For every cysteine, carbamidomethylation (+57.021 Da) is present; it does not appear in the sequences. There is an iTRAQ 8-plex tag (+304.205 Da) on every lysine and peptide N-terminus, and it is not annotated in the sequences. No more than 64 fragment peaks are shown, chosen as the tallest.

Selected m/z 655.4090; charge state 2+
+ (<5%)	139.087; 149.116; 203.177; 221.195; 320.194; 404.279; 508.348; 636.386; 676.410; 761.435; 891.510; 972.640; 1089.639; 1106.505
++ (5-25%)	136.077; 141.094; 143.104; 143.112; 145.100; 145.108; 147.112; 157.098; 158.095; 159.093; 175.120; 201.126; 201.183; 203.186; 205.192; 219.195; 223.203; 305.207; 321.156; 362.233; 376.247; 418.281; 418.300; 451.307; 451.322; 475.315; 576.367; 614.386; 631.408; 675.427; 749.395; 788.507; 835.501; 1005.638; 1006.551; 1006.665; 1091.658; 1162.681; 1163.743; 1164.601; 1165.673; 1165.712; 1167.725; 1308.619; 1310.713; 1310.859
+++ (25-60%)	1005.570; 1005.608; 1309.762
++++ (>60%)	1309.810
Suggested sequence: GLTVLIAYR (strong, 85%); something else (very weak, 15%)
PTMs: only the fixed ones
Monoisotopic mass: 1308.8072 Da
Error: -2.9 ppm
Explained intensity: 30%
Cleavages seen: 7 of 8
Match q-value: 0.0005
Protein: Farnesyl pyrophosphate synthase (FDPS, A0ABI7WY04)
Protein positions: 247-255
Order not shown by the fragments: I6-A7
Fragment matches: 136.077 -> imm. Y, 158.095 -> y1-17, 175.120 -> y1, 321.156 -> y2-17, 362.233 -> b1, 475.315 -> b2, 576.367 -> b3, 675.427 -> b4, 788.507 -> b5, 835.501 -> y7, 972.640 -> b7, 1309.810 -> precursor

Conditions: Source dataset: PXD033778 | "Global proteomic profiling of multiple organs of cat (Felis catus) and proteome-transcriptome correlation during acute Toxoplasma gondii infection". Organism(s): Felis catus. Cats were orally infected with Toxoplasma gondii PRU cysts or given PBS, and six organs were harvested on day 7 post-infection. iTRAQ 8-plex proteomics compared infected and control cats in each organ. Sample details: time: 7 days post-infection. Enzyme used for proteolysis: trypsin. Measured on TripleTOF 5600.